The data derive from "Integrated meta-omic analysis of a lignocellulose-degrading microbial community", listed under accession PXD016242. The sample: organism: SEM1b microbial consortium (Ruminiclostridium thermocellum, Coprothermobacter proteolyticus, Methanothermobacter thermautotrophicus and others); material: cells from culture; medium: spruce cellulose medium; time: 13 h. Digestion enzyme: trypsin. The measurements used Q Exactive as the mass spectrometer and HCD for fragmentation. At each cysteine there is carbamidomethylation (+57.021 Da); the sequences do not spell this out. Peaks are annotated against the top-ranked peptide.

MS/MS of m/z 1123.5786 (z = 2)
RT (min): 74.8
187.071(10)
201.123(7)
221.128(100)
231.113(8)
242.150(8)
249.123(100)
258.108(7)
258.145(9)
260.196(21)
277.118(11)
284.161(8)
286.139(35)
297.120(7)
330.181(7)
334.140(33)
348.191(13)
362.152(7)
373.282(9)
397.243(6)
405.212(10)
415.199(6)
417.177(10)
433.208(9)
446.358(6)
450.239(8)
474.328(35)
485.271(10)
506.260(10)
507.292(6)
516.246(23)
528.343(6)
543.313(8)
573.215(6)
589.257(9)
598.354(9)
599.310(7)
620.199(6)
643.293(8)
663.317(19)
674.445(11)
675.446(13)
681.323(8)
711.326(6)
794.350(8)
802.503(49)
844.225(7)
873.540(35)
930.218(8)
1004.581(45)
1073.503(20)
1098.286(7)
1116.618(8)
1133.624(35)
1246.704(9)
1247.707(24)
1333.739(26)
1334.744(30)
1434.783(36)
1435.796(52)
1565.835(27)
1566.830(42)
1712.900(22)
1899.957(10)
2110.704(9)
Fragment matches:
- y2, 260.196
- y3, 373.282
- y4, 474.328
- y6, 674.445
- y8, 802.503
- y9, 873.540
- y10, 1004.581
- y11, 1133.624
- y12, 1246.704
- y13, 1333.739
- y14, 1434.783
- y15, 1565.835
- y16, 1712.900
- b2, 249.123
- b3, 348.191
- b4, 405.212
- b6, 681.323
- b2-H2O, 231.113
- b3-H2O, 330.181
- b5-H2O, 516.246
- b6-H2O, 663.317
- b7-H2O, 794.350
- a2, 221.128
- int GE, 187.071
- int SI, 201.123
- int EF, 277.118
- int VGE, 286.139
- int GEF, 334.140
- int FVGE, 433.208
- y13 isotope, 1334.744
- y14 isotope, 1435.796
- y15 isotope, 1566.830
Ranked matches:
1) TFVGEFMTSIEMAGASITLLK (0.99)
Modifications: none
Elemental formula: C101H164N22O31S2
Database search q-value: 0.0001
Observed mass: 2245.143 Da
Stretches of unproven order: T1-F2, G14-A15, S16-I17, L20-K21